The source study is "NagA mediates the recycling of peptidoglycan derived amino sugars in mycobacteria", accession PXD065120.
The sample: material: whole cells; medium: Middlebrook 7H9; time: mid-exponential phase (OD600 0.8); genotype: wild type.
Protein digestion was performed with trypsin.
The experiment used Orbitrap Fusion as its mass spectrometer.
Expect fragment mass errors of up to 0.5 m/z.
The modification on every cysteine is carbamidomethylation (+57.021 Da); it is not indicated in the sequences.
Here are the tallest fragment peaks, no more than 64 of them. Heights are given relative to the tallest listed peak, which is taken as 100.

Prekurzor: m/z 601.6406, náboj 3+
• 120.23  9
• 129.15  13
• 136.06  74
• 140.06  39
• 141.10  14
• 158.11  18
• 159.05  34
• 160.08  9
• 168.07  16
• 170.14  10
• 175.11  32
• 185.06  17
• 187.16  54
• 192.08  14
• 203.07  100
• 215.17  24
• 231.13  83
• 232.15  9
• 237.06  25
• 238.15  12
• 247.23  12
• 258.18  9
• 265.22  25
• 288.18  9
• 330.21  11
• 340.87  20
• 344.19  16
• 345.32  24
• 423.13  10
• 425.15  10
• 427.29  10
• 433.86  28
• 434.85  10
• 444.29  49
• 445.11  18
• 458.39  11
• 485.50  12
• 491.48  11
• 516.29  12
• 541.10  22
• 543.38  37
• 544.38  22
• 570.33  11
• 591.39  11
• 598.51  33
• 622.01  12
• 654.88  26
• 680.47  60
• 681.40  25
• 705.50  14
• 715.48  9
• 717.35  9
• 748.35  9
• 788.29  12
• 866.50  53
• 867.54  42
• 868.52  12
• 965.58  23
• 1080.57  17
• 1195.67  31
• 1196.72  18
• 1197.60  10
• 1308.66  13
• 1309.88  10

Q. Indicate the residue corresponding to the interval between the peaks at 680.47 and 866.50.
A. The spacing of 186.03 matches tryptophan (W), whose residue mass is 186.08.

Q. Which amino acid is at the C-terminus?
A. Arginine (R)

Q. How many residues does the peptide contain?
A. Its length is 15 residues.

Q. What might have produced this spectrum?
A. TEYTIDDVWHVVGLR - 0.99

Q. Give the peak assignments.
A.
175.11: y1
288.18: y2
345.32: y3
444.29: y4
543.38: y5
680.47: y6
340.87: y6++
866.50: y7
433.86: y7++
965.58: y8
1080.57: y9
541.10: y9++
1195.67: y10
598.51: y10++
1308.66: y11
654.88: y11++
705.50: y12++
231.13: b2
158.11: y1-NH3
427.29: y4-NH3
622.01: b10-H2O++
203.07: a2
136.06: immonium Y
159.05: immonium W
445.11: y4 iso1
681.40: y6 iso1
1196.72: y10 iso1

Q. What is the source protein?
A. Flavin-dependent monooxygenase, oxygenase subunit HsaA (MSMEI_5877, I7FLY1), residues 176 to 190.

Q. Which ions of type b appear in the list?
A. b2.

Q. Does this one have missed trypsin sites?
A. None.